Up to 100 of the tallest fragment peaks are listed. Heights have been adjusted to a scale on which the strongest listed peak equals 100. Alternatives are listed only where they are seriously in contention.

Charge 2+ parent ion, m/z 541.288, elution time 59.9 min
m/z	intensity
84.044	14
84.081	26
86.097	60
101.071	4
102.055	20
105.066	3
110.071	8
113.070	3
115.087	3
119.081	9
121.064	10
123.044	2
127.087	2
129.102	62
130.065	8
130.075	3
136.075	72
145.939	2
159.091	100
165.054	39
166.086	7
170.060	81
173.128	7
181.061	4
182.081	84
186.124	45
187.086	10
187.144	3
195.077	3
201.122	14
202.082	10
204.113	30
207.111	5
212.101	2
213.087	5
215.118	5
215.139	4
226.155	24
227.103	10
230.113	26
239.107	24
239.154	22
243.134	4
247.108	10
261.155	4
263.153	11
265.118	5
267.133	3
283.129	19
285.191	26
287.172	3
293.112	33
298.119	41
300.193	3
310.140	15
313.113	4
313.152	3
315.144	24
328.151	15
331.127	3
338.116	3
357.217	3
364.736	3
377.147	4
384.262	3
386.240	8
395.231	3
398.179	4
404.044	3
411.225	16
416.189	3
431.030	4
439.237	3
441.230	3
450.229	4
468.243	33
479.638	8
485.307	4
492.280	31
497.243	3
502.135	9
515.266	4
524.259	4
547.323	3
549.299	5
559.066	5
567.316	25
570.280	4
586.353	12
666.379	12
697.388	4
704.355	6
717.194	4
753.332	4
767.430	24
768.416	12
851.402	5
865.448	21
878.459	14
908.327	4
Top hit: WQTVVGKTY
Est. probability: 99%
Calculated monoisotopic mass: 1080.5604 Da; Bond coverage: 7 of 8; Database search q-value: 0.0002; From protein: Serine-threonine kinase receptor-associated protein (STRAP, Q9Y3F4); Taxon: Homo sapiens
Interpreted peaks:
imm. Q-NH3	84.044
imm. K-NH3	84.081
imm. Q	101.071
imm. Y	136.075
imm. W	159.091
y1	182.081
y2-H2O	265.118
y2	283.129
VGK internal	285.191
GKT internal	287.172
b2-NH3	298.119
TVV internal	300.193
b2	315.144
VVGK internal	384.262
VGKT internal	386.240
b3-H2O	398.179
y3	411.225
b3	416.189
y8-H2O^2+	439.237
y4-H2O	450.229
y4	468.243
b4-H2O	497.243
b4	515.266
y5-H2O	549.299
y5	567.316
y6	666.379
y7	767.430
y8-NH3	878.459
Probably mixed in: TQM(ox)PDPKTF, charge 2, m/z 540.76; its peaks: y1 166.086, b2 230.113, y2 267.133, b3 377.147, y3 395.231, y4 492.280, y7 851.402

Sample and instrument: Origin (species): Homo sapiens. Recorded for this sample: extract: MHC class I immunoprecipitated peptides. The peptides were not produced by a protease digestion step. The data come from orbitrap.